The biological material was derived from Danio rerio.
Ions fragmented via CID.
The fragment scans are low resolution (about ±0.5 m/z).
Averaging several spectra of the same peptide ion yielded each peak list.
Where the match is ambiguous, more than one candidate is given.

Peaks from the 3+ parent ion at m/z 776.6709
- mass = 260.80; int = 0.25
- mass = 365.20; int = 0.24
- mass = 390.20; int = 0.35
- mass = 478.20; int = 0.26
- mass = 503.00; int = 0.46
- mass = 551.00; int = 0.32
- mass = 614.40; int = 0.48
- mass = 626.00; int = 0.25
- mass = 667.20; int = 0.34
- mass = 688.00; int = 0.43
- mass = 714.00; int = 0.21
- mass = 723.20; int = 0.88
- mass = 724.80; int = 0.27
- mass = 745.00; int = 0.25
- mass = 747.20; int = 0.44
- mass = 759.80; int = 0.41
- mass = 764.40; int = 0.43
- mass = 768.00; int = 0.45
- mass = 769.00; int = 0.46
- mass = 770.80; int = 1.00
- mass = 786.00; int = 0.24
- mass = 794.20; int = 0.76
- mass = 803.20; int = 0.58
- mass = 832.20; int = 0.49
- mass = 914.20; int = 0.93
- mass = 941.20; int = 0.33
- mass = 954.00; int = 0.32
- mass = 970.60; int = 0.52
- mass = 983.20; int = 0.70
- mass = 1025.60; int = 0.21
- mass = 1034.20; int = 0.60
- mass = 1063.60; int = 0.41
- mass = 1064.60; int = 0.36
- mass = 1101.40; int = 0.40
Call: NSYPGM[+15.9949]ITDTMFC[+57.0215]AGYLEGGK - 0.95 or NSYPGMITDTM[+15.9949]FC[+57.0215]AGYLEGGK - 0.05
PTMs: oxidation on M6 and carbamidomethylation on C13; Molecular formula: C100H150N24O34S3; Calculated monoisotopic mass: 2326.9908 Da; Backbone bonds with an ion: 11 of 20; Order not fixed by the main ion series: N1-S2, P4-T8, T10-M11, G15-Y16, G19-K21
Fragment matches (best match): 770.80: precursor-H2O 3+, 723.20: y7, 794.20: y8, 1034.20: b18 2+, 803.20: b14 2+, 832.20: y15 2+ or b15 2+, 614.40: b11 2+, 503.00: y5, 768.00: b13 2+, 688.00: b12 2+, 1063.60: y19 2+, 1101.40: y10, 390.20: y4, 667.20: y12 2+, 551.00: y10 2+, 724.80: y13 2+, 478.20: y9 2+, 260.80: y3, 365.20: b3, 1025.60: b18-H2O 2+